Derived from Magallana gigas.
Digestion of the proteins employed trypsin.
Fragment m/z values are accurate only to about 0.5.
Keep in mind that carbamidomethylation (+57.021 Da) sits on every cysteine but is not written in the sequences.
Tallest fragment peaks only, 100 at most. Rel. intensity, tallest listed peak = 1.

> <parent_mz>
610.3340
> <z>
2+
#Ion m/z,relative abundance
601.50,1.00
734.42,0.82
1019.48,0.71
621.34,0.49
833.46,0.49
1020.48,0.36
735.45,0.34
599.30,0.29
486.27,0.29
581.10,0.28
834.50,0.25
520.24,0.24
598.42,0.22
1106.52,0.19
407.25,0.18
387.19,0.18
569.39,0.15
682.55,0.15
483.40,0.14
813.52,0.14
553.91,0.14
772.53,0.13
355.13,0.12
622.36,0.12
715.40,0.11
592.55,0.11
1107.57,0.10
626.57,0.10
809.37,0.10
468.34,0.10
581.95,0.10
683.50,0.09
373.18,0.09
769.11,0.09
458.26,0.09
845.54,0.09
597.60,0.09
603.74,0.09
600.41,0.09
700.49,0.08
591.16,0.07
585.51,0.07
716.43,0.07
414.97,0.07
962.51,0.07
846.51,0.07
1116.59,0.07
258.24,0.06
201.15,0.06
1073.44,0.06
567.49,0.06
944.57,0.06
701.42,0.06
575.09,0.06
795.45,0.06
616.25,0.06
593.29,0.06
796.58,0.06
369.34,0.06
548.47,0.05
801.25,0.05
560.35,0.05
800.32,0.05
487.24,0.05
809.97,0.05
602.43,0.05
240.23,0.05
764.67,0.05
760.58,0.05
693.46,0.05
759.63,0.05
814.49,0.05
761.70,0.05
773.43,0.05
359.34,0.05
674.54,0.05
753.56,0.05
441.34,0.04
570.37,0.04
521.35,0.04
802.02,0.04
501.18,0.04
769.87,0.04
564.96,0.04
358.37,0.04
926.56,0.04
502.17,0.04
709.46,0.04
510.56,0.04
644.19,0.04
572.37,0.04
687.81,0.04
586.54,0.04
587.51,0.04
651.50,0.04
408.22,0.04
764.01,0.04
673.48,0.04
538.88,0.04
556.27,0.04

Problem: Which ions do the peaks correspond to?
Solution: y3 +MEK (407.25), y4 +L (520.24), y5 +T (621.34), y6 +L (734.42), y7 +V (833.46), y8 +E (962.51), y9 +G (1019.48), y10 +S (1106.52), y10++ (553.91), b2 +LS (201.15), b4 +GE (387.19), b5 +V (486.27), b6 +L (599.30), b7 +T (700.49), b8 +L (813.52), b3-H2O (240.23), b5-H2O (468.34), b8-H2O (795.45), b9-H2O (926.56), a5 (458.26), precursor-H2O++ (601.50), y3 M+1 (408.22), b5 M+1 (487.24), y4 M+1 (521.35), b6 M+1 (600.41), y5 M+1 (622.36), y6 M+1 (735.45), b8 M+1 (814.49), y7 M+1 (834.50), y9 M+1 (1020.48), y10 M+1 (1107.57)

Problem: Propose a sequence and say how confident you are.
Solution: LSGEVLTLMEK (99%)

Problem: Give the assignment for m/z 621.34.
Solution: Identity of m/z 621.34: y5 - the last 5 residues (TLMEK), charge 1+.

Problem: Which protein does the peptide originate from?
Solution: Band 7 domain-containing protein (A0A8W8L6N7), residues 403 to 413; number of other genes with the same peptide: 1.

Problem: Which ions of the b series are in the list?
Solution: b2, b4, b5, b6, b7 and b8.

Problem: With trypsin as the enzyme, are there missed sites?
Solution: There are none.